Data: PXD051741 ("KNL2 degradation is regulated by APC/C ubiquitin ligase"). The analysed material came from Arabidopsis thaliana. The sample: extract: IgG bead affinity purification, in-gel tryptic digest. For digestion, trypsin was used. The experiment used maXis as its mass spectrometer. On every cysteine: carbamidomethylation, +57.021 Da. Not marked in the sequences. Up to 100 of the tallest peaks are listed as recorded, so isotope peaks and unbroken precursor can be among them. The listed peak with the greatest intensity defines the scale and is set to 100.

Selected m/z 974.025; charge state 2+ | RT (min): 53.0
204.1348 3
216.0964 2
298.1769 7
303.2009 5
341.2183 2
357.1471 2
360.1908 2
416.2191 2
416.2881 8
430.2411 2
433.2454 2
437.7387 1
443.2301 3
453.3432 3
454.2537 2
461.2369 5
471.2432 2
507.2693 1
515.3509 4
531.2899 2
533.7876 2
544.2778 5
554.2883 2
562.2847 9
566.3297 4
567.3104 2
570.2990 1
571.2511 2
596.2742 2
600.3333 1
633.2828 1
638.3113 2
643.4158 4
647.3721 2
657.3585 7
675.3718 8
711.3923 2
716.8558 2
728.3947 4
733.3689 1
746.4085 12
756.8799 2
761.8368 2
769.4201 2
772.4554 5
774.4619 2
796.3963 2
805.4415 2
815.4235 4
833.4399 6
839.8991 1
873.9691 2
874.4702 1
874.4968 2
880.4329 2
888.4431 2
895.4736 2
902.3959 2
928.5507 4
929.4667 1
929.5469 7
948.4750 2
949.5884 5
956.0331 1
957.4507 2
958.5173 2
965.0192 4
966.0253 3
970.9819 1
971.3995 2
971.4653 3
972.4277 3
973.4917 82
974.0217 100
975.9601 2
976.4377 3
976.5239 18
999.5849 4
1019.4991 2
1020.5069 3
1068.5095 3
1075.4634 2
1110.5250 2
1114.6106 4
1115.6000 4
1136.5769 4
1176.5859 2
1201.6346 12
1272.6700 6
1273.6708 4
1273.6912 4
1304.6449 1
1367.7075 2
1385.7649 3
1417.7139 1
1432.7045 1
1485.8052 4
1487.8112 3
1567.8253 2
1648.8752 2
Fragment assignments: 204.1348 -> y2 +GK, 303.2009 -> y3 +V, 416.2881 -> y4 +I, 515.3509 -> y5 +V, 643.4158 -> y7 +GA, 772.4554 -> y8 +E, 928.5507 -> y10 +GV, 999.5849 -> y11 +A, 1114.6106 -> y12 +N(+0.98), 1201.6346 -> y13 +S, 1272.6700 -> y14 +A, 1385.7649 -> y15 +I, 298.1769 -> b3 +TPV, 461.2369 -> b4 +Y, 562.2847 -> b5 +T, 675.3718 -> b6 +I, 746.4085 -> b7 +A, 833.4399 -> b8 +S, 948.4750 -> b9 +N(+0.98), 1019.4991 -> b10 +A, 1304.6449 -> b13 +GVE, 1432.7045 -> b15 +GA, 443.2301 -> b4-H2O, 544.2778 -> b5-H2O, 657.3585 -> b6-H2O, 728.3947 -> b7-H2O, 815.4235 -> b8-H2O, 433.2454 -> a4, 647.3721 -> a6, 805.4415 -> a8, 965.0192 -> precursor-H2O 2+, 974.0217 -> precursor 2+, 341.2183 -> internal GAVI, 360.1908 -> internal PVY, 1273.6708 -> y14 M+1
Likeliest peptide: TPVYTIASN(+0.98)AGVEGAVIVGK (98%)
PTMs: deamidation on N9; Elemental formula: C87H143N21O29; Monoisotopic mass: 1946.0361 Da; Backbone bonds with an ion: 14 of 19; Observed mass: 1946.035 Da